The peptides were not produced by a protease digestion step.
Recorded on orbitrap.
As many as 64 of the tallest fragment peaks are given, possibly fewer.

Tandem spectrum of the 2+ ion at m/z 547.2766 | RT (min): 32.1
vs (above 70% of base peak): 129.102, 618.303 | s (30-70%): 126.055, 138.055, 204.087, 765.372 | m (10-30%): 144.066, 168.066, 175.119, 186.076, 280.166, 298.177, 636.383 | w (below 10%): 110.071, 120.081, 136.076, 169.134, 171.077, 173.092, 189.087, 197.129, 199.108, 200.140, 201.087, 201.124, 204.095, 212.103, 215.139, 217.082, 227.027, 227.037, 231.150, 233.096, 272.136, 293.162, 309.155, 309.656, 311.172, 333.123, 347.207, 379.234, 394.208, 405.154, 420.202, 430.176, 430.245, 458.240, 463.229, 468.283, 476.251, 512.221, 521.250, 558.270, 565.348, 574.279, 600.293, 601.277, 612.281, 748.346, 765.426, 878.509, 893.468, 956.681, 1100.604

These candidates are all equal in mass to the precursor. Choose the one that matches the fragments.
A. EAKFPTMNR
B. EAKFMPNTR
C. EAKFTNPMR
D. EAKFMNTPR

Choose A, EAKFPTMNR. Matched b and y ions per candidate: 9 for A, 7 for B, 7 for C and 7 for D.

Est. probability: 99%
Matched peaks:
120.081 → imm. F
173.092 → a2
175.119 → y1
201.087 → b2
272.136 → y2-NH3
309.656 → y5^2+
311.172 → b3-H2O
347.207 → int(AKF)
420.202 → y3
458.240 → b4-H2O
476.251 → b4
521.250 → y4
600.293 → y5-H2O
601.277 → y5-NH3
618.303 → y5
748.346 → y6-NH3
765.372 → y6
893.468 → y7
Probably co-isolated: SEIEAKVRY/2 at m/z 547.80, with b2 217.082, y4 565.348, y5 636.383, y6 765.426, y7 878.509